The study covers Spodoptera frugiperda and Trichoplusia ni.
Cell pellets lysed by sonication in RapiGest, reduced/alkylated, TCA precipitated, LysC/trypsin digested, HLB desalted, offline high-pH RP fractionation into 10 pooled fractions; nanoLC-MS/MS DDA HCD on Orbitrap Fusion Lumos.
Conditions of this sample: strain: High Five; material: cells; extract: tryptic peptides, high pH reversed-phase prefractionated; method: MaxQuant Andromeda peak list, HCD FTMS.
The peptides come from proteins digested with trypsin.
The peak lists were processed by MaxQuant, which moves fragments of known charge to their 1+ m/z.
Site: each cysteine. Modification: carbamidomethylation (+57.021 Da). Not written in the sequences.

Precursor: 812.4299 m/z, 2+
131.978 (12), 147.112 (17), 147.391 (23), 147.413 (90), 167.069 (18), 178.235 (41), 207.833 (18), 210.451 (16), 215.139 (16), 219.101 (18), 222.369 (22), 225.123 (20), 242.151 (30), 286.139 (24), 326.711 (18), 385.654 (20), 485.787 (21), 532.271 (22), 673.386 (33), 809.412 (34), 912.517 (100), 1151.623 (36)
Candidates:
1. LQCAPAAPAAPTSIAGK - 90%
Formula: C70H118N20O22S
Error: +0.1 ppm
Share of listed intensity explained: 45%
Bonds covered: 6 of 16
Precursor neutral mass: 1622.845 Da
Order not shown by the fragments: L1-Q2, C3-A4, P5-A7, P11-G16
Annotated peaks:
131.978 12 ?
147.112 17 y1
147.391 23 ?
147.413 90 ?
167.069 18 ?
178.235 41 ?
207.833 18 ?
210.451 16 ?
215.139 16 ?
219.101 18 ?
222.369 22 ?
225.123 20 b2-NH3
242.151 30 b2
286.139 24 int. PTS
326.711 18 ?
385.654 20 ?
485.787 21 ?
532.271 22 ?
673.386 33 y7
809.412 34 b8
912.517 100 y10
1151.623 36 y13